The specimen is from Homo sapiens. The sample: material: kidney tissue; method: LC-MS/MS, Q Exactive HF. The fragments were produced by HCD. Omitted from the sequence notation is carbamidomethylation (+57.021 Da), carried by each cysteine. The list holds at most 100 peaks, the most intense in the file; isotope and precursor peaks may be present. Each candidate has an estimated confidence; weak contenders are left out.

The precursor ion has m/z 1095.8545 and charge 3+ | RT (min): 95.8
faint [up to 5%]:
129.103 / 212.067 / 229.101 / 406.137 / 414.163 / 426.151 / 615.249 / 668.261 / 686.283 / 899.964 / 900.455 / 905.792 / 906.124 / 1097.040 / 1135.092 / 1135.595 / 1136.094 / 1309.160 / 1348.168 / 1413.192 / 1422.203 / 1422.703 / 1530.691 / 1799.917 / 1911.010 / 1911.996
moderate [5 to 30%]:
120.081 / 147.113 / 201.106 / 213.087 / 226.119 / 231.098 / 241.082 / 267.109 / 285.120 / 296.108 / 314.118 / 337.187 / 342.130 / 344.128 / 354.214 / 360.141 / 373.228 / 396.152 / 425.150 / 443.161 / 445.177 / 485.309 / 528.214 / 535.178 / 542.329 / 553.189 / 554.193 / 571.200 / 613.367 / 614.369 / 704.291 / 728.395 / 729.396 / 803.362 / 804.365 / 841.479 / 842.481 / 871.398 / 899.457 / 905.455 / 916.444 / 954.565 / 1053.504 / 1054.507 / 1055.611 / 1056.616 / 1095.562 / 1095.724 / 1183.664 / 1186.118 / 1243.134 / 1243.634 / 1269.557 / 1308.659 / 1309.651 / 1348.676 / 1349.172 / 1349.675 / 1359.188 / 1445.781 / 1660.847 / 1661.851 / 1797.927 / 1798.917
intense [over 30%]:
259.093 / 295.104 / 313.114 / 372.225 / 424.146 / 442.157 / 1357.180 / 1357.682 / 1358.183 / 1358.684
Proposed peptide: [Acetyl]-NGTEEPMDTTSAVIHSENFQTLLDAGLPQK, probability 99%
PTMs: acetylation on the N-terminus
Formula: C140H221N37O52S
Calculated mass: 3284.5507 Da
Explained intensity: 51%
Bond coverage: 17 of 29
From protein: Heterogeneous nuclear ribonucleoprotein Q (SYNCRIP, O60506)
Protein's organism: Homo sapiens
Precursor neutral mass: 3284.542 Da
Residues the ladder does not order: N1-E5, D8-T9, T10-V13, S16-F19, P28-Q29
Matched peaks: 147.113 is y1, 372.225 is y3, 485.309 is y4, 542.329 is y5, 613.367 is y6, 728.395 is y7, 841.479 is y8, 954.565 is y9, 1055.611 is y10, 1183.664 is y11, 1660.847 is y15, 1797.927 is y16, 899.457 is y16^2, 1911.010 is y17, 1135.092 is y21^2, 1243.134 is y23^2, 1308.659 is y24^2, 1357.180 is y25^2, 129.103 is y1-H2O, 354.214 is y3-H2O, 1348.168 is y25-H2O^2, 1348.676 is y25-NH3^2, 1413.192 is y26-NH3^2, 342.130 is internal TEE-H2O, 344.128 is internal PMD, 360.141 is internal TEE, 445.177 is internal PMDT, 120.081 is imm(F), 373.228 is y3 M+1, 614.369 is y6 M+1, 729.396 is y7 M+1, 842.481 is y8 M+1, 899.964 is y16^2 M+1, 1056.616 is y10 M+1, 1135.595 is y21^2 M+1, 1136.094 is y21^2 M+2, 1243.634 is y23^2 M+1, 1309.160 is y24^2 M+1, 1309.651 is y24^2 M+2, 1349.172 is y25-NH3^2 M+1, 1349.675 is y25-NH3^2 M+2, 1357.682 is y25^2 M+1, 1358.183 is y25^2 M+2, 1358.684 is y25^2 M+3, 1661.851 is y15 M+1, 1798.917 is y16 M+1, 1799.917 is y16 M+2